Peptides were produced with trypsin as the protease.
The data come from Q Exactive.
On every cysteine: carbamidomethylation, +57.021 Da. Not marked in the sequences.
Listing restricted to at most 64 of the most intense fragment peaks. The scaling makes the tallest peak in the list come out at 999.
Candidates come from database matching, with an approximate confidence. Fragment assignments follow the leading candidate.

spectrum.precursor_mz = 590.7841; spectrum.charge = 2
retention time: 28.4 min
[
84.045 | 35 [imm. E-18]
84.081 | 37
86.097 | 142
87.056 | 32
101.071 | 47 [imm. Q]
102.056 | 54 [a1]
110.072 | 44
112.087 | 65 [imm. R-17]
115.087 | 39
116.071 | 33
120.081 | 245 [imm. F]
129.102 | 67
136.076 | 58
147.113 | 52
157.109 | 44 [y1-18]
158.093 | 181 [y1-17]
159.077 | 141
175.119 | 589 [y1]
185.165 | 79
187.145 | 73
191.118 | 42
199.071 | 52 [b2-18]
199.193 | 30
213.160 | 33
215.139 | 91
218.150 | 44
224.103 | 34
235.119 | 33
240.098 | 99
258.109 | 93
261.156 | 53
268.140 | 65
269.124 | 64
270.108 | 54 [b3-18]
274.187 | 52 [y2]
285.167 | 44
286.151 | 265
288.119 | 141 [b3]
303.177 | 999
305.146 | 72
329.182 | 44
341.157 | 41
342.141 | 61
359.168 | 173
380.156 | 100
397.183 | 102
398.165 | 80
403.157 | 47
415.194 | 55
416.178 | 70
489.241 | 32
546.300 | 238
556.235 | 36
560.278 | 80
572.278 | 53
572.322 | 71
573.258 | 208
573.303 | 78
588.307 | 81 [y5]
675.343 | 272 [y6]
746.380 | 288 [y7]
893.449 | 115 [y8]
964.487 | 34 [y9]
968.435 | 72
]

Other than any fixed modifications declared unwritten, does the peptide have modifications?
No, none.

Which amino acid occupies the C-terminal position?
Arginine [R].

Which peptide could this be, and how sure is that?
ESAFASGQEVR - firm, 99%